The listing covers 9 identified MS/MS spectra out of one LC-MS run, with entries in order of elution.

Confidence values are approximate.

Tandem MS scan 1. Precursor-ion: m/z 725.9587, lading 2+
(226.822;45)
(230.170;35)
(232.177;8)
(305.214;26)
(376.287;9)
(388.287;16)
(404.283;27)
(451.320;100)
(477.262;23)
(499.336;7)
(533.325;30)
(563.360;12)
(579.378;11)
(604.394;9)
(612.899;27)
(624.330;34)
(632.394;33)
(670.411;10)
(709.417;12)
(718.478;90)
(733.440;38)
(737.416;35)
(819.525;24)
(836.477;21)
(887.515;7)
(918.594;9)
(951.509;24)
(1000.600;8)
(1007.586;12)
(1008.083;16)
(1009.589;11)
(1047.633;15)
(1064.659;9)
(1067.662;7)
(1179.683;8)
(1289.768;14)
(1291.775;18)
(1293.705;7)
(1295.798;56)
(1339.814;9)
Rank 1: (tmtpro)-VEVTPGLK(tmtpro)
Match confidence: 99%
Elemental formula: C54[13C]14H117N11[15N]4O18
Monoisotopic mass: 1449.9052 Da
Mass error: -1.6 ppm
Residues whose order the peaks leave open: P5-G6
Peaks accounted for: 305.21 -> cleaved tag | 376.29 -> a1 | 404.28 -> b1 | 451.32 -> y1 | 533.33 -> b2 | 604.39 -> a3 | 632.39 -> b3 | 718.48 -> y4 | 733.44 -> b4 | 819.53 -> y5 | 887.52 -> b6 | 918.59 -> y6 | 1000.60 -> b7 | 1047.63 -> y7

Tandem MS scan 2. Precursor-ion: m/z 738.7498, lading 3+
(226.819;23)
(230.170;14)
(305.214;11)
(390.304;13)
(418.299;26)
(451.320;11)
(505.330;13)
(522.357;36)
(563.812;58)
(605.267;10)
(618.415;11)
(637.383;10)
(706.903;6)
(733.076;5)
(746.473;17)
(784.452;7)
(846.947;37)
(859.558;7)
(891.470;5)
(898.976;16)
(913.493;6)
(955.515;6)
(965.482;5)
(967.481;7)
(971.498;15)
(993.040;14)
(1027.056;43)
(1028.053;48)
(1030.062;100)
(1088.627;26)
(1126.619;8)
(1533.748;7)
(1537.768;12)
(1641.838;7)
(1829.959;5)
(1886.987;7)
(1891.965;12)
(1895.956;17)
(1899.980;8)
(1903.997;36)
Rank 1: (tmtpro)-ISIQLNDGREFDAK(tmtpro)
Match confidence: 99%
Elemental formula: C85[13C]14H162N22[15N]4O30
Monoisotopic mass: 2213.2301 Da
Mass error: -1.2 ppm
Residues whose order the peaks leave open: N6-D7, G8-R9
Peaks accounted for: 305.21 -> cleaved tag | 390.30 -> a1 | 418.30 -> b1 | 451.32 -> y1 | 505.33 -> b2 | 522.36 -> y2 | 563.81 -> y7(2+) | 618.42 -> b3 | 637.38 -> y3 | 733.08 -> prec-NH3(3+) | 746.47 -> b4 | 784.45 -> y4 | 846.95 -> b12(2+) | 859.56 -> b5 | 898.98 -> y13(2+) | 913.49 -> y5 | 1088.63 -> b7 | 1126.62 -> y7

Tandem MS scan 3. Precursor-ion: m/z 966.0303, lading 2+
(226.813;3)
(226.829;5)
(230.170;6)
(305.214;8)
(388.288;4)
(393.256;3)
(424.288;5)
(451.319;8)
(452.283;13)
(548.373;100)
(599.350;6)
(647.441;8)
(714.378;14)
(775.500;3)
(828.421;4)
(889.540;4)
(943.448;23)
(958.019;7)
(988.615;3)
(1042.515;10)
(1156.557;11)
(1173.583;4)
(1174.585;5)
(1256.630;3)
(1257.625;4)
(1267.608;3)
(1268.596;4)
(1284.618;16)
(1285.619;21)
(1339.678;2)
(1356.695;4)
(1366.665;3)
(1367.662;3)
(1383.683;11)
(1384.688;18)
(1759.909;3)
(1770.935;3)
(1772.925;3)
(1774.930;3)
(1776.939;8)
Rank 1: (tmtpro)-FFDNDVNQVPK(tmtpro)
Match confidence: 99%
Elemental formula: C76[13C]14H137N17[15N]4O25
Monoisotopic mass: 1930.0446 Da
Mass error: +0.8 ppm
Residues whose order the peaks leave open: none
Peaks accounted for: 305.21 -> cleaved tag | 424.29 -> a1 | 451.32 -> y1 | 452.28 -> b1 | 548.37 -> y2 | 599.35 -> b2 | 647.44 -> y3 | 714.38 -> b3 | 775.50 -> y4 | 828.42 -> b4 | 889.54 -> y5 | 943.45 -> b5 | 988.62 -> y6 | 1042.52 -> b6 | 1156.56 -> b7 | 1256.63 -> a8 | 1257.63 -> a8+i | 1284.62 -> b8 | 1285.62 -> b8+i | 1366.67 -> b9-NH3 | 1367.66 -> b9-NH3+i | 1383.68 -> b9

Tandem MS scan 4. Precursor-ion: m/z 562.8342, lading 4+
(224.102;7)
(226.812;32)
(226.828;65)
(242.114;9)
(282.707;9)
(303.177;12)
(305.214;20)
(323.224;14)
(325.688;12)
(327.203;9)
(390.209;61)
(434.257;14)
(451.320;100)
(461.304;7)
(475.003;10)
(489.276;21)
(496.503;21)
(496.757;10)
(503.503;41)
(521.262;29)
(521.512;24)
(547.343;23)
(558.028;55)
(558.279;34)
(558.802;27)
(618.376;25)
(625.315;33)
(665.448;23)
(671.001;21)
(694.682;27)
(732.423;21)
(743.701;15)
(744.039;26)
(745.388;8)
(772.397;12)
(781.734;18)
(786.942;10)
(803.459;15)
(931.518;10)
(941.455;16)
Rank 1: (tmtpro)-EIANAQQGLPSGITLK(tmtpro)
Match confidence: 99%
Elemental formula: C87[13C]14H172N22[15N]4O30
Monoisotopic mass: 2247.3084 Da
Mass error: -0.3 ppm
Residues whose order the peaks leave open: Q7-I13
Peaks accounted for: 224.10 -> internal PSG-H2O | 242.11 -> internal PSG | 282.71 -> y2(2+) | 305.21 -> cleaved tag | 434.26 -> b1 | 451.32 -> y1 | 547.34 -> b2 | 618.38 -> b3 | 665.45 -> y3 | 732.42 -> b4 | 803.46 -> b5 | 931.52 -> b6

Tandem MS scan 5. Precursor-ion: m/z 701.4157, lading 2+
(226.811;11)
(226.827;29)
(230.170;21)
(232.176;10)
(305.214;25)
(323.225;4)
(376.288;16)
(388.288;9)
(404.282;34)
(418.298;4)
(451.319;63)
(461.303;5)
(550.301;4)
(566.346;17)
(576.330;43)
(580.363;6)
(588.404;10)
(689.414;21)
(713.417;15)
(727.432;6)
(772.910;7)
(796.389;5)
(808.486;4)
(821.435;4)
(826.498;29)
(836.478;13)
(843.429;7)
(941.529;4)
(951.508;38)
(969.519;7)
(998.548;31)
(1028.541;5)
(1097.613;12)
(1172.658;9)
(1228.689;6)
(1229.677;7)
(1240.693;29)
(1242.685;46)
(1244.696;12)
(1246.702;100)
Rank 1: (tmtpro)-VGDLFDK(tmtpro)
Match confidence: 99%
Elemental formula: C52[13C]14H106N10[15N]4O18
Monoisotopic mass: 1400.8161 Da
Mass error: +0.6 ppm
Residues whose order the peaks leave open: none
Peaks accounted for: 305.21 -> cleaved tag | 376.29 -> a1 | 404.28 -> b1 | 451.32 -> y1 | 461.30 -> b2 | 566.35 -> y2 | 576.33 -> b3 | 689.41 -> b4 | 713.42 -> y3 | 808.49 -> y4-H2O | 826.50 -> y4 | 836.48 -> b5 | 941.53 -> y5 | 951.51 -> b6 | 998.55 -> y6

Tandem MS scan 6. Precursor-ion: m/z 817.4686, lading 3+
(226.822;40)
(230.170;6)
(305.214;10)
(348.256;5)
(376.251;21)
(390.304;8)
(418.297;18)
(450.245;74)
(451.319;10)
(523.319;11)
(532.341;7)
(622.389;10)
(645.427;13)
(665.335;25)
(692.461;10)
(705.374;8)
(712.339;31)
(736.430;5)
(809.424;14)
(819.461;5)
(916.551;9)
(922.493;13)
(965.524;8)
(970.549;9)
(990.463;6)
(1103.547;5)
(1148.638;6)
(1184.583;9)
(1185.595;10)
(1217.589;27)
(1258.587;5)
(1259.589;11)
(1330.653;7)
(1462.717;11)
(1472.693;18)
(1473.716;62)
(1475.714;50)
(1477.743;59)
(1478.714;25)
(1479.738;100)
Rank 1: (tmtpro)-AAEELFVTQAAVSHQIK(tmtpro)
Match confidence: 90%
Elemental formula: C98[13C]14H182N24[15N]4O32
Monoisotopic mass: 2449.3826 Da
Mass error: +0.6 ppm
Residues whose order the peaks leave open: A2-E4, L5-F6, V7-V12, S13-H14, Q15-I16
Peaks accounted for: 305.21 -> cleaved tag | 348.26 -> a1 | 376.25 -> b1 | 451.32 -> y1 | 692.46 -> y3 | 705.37 -> b4 | 916.55 -> y5 | 965.52 -> b6
Probable co-eluting peptide: (tmtpro)-AFVNADFDGFAR, charge 2, m/z 817.42; its peaks: 450.25 -> y4 | 523.32 -> b2 | 622.39 -> b3 | 712.34 -> y6 | 736.43 -> b4 | 922.49 -> b6 | 1184.58 -> b8 | 1258.59 -> y11

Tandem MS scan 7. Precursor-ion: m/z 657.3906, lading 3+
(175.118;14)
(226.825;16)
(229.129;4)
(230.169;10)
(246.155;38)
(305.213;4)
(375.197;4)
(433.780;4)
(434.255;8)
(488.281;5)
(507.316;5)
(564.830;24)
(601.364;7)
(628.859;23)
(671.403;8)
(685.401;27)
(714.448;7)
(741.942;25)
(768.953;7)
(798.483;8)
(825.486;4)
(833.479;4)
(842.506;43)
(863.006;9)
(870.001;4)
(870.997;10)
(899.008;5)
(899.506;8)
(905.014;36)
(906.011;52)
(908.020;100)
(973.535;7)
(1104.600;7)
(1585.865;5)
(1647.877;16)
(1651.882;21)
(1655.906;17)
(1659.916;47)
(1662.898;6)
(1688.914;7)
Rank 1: (tmtpro)-EK(tmtpro)FDQLLLEAR
Match confidence: 99%
Elemental formula: C77[13C]14H150N18[15N]4O25
Monoisotopic mass: 1969.1494 Da
Mass error: +0.3 ppm
Residues whose order the peaks leave open: none
Peaks accounted for: 175.12 -> y1 | 229.13 -> y2-NH3 | 246.16 -> y2 | 305.21 -> cleaved tag | 375.20 -> y3 | 433.78 -> b2(2+) | 434.26 -> b1 | 488.28 -> y4 | 507.32 -> b3(2+) | 564.83 -> b4(2+) | 601.36 -> y5 | 628.86 -> b5(2+) | 685.40 -> b6(2+) | 714.45 -> y6 | 741.94 -> b7(2+) | 768.95 -> y10(2+) | 798.48 -> b8(2+) | 825.49 -> y7-NH3 | 842.51 -> y7 | 863.01 -> b9(2+) | 1104.60 -> y9

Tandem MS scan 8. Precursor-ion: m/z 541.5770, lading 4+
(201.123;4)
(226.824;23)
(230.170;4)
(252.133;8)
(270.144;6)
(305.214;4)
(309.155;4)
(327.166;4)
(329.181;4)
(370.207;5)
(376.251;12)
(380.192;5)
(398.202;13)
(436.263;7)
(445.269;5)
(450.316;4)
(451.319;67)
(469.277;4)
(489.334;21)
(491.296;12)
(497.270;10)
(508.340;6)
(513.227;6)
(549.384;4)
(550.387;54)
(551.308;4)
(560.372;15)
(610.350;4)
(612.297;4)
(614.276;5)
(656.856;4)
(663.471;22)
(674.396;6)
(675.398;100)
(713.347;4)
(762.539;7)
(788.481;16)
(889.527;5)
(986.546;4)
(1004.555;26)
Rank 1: (tmtpro)-ALADITDPATGAVIVK(tmtpro)
Match confidence: 99%
Elemental formula: C85[13C]14H169N19[15N]4O29
Monoisotopic mass: 2162.2808 Da
Mass error: -0.9 ppm
Residues whose order the peaks leave open: P8-A12
Peaks accounted for: 252.13 -> internal PAT-H2O | 270.14 -> internal PAT | 305.21 -> cleaved tag | 327.17 -> internal PATG | 329.18 -> internal TGAV | 376.25 -> b1 | 398.20 -> internal PATGA | 451.32 -> y1 | 489.33 -> b2 | 497.27 -> internal PATGAV | 550.39 -> y2 | 560.37 -> b3 | 663.47 -> y3 | 675.40 -> b4 | 762.54 -> y4 | 788.48 -> b5 | 889.53 -> b6 | 986.55 -> b7-H2O | 1004.56 -> b7

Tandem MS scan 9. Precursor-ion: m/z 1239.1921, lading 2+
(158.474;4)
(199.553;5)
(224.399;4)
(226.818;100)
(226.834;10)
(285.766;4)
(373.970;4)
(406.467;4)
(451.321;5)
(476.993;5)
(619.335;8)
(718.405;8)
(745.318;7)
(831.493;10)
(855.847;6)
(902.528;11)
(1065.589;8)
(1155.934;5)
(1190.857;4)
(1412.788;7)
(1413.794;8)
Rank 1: (tmtpro)-GEQVLAYPGTTLYSLEK(tmtpro)
Match confidence: 90%
Elemental formula: C101[13C]14H183N21[15N]4O34
Monoisotopic mass: 2476.3710 Da
Mass error: -0.6 ppm
Residues whose order the peaks leave open: G1-Q3, P8-E16
Peaks accounted for: 451.32 -> y1 | 619.34 -> b3 | 718.41 -> b4 | 831.49 -> b5 | 902.53 -> b6 | 1065.59 -> b7 | 1412.79 -> y10 | 1413.79 -> y10+i

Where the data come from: Proteolysis: trypsin. Which instrument? Orbitrap Fusion Lumos.